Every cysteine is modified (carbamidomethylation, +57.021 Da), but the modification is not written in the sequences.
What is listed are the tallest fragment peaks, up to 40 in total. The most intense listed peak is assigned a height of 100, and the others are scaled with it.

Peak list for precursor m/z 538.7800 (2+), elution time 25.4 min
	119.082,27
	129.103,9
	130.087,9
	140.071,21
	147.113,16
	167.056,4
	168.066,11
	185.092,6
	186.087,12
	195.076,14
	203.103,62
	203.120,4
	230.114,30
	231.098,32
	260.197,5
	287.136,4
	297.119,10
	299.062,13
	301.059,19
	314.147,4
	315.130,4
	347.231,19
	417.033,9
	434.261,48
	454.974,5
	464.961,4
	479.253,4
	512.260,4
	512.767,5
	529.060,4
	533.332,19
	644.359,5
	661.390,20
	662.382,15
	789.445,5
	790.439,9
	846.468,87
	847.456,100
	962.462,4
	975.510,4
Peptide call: TQGQ(deam)QVSSLK (confidence 0.55); or TQ(deam)GQQVSSLK (confidence 0.25); or TQGQQ(deam)VSSLK (confidence 0.05); or something else (confidence 0.15)
Protein: Enhancer of mRNA-decapping protein 3 (EDC3, Q96F86) | Species: Homo sapiens | Precursor neutral mass: 1075.545 Da
Ions assigned (best match):
147.113	y1
260.197	y2
347.231	y3
434.261	y4
533.332	y5
661.390	y6
790.439	y7
847.456	y8
975.510	y9
230.114	b2
287.136	b3
129.103	y1-H2O
130.087	y1-NH3
644.359	y6-NH3
479.253	y9-H2O++
186.087	internal QG
315.130	internal QGQ(deam)

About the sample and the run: Sample source (organism): Homo sapiens. Proteolysis: trypsin. Fragmentation | HCD.